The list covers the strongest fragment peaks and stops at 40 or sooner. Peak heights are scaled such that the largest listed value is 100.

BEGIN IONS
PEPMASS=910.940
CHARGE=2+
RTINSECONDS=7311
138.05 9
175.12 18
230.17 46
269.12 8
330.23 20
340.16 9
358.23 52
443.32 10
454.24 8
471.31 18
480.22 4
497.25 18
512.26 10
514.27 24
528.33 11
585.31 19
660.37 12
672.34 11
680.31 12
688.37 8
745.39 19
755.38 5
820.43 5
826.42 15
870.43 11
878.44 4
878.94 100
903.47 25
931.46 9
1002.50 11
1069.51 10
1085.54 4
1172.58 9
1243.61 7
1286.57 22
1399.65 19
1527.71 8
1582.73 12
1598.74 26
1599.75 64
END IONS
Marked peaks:
y1	175.12
whole tag	230.17
PGN internal	269.12
a1	330.23
APGN internal	340.16
b1	358.23
a2	443.32
b2	471.31
y5-NH3	497.25
y5	514.27
b3	528.33
y6	585.31
a4	660.37
y7	672.34
b4	688.37
b5	745.39
y8-CH4SO	755.38
y9-CH4SO	826.42
p-CH4SO^2+	878.94
a6	903.47
b6	931.46
b7	1002.50
y11-CH4SO	1069.51
b8-CH4SO	1085.54
b9-CH4SO	1172.58
b10-CH4SO	1243.61
y13-CH4SO	1286.57
y14-CH4SO	1399.65
Sequence: (tmt)-QLGC(cam)GWAM(ox)SAPGNAR
Conf.: confident, 99%
Molecular formula: C73[13C]4H122N23[15N]O23S2
Explained intensity: 76%
Cleavages seen: 11 of 14
Neutral mass: 1819.865 Da
Stretches of unproven order: P11-A14

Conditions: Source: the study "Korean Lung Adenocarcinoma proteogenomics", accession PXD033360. Origin (species): Homo sapiens. Recorded for this sample: material: lung tissue; clinical group: never-smoker lung adenocarcinoma without EGFR or ALK alteration; extract: tryptic peptides, high-pH reversed-phase fraction, global proteome; fraction: 1. Digest: trypsin. Acquired on Q Exactive with HCD.